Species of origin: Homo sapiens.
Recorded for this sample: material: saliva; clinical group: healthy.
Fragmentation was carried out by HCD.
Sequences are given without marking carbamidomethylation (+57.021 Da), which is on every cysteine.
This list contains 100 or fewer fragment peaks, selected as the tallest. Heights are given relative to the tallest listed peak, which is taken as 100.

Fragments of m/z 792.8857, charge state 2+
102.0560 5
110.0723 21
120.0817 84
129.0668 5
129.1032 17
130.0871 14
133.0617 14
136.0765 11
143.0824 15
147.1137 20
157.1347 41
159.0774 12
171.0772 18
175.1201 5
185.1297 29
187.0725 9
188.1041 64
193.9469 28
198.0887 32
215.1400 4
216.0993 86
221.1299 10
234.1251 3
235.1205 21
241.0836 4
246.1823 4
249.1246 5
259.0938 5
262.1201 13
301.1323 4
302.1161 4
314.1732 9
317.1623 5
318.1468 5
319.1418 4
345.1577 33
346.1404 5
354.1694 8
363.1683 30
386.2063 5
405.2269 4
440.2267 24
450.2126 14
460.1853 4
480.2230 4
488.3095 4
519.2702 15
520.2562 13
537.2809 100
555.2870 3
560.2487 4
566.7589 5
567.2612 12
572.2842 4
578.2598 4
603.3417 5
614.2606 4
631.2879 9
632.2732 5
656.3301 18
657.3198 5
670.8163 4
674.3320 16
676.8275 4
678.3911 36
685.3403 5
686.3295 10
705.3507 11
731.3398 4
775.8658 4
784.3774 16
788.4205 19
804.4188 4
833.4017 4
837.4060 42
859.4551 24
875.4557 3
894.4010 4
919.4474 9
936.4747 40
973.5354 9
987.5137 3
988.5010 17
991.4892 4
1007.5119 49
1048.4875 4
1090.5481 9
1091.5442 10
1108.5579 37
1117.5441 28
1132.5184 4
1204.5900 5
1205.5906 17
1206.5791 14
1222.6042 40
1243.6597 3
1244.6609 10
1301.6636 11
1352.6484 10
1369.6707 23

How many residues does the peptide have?
It has 14 residues.

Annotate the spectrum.
133.0617 y(1), 440.2267 y(4), 537.2809 y(5), 837.4060 y(7), 936.4747 y(8), 1007.5119 y(9), 1108.5579 y(10), 1222.6042 y(11), 1369.6707 y(12), 685.3403 y(12)^2+, 216.0993 b(2), 363.1683 b(3), 578.2598 b(5), 1048.4875 b(9), 520.2562 y(5)-17, 657.3198 y(6)-17, 919.4474 y(8)-17, 1090.5481 y(10)-18, 1204.5900 y(11)-18, 1352.6484 y(12)-17, 676.8275 y(12)-17^2+, 198.0887 b(2)-18, 345.1577 b(3)-18, 346.1404 b(3)-17, 460.1853 b(4)-17, 560.2487 b(5)-18, 631.2879 b(6)-18, 632.2732 b(6)-17, 731.3398 b(7)-17, 894.4010 b(8)-17, 188.1041 a(2), 784.3774 precursor-17^2+, 221.1299 TF-28 internal, 234.1251 FN-28 internal, 235.1205 HP internal, 249.1246 TF internal, 262.1201 FN internal, 301.1323 YH internal, 386.2063 NTAV internal, 405.2269 PHGL internal, 110.0723 Imm-H, 120.0817 Imm-F, 136.0765 Imm-Y, 1091.5442 y(10)-18 isotope

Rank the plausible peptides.
NTFNTAVYHPHGLN
Posterior probability: 99%

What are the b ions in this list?
b2, b3, b5 and b9.

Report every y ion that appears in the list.
y1, y4, y5, y7, y8, y9, y10, y11 and y12.

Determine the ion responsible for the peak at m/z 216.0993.
The ion observed at m/z 216.0993 is b(2). It represents the first 2 residues (NT), charge 1+.

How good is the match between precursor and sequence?
The calculated value is m/z 792.8813, and the resulting error is +5.5 ppm.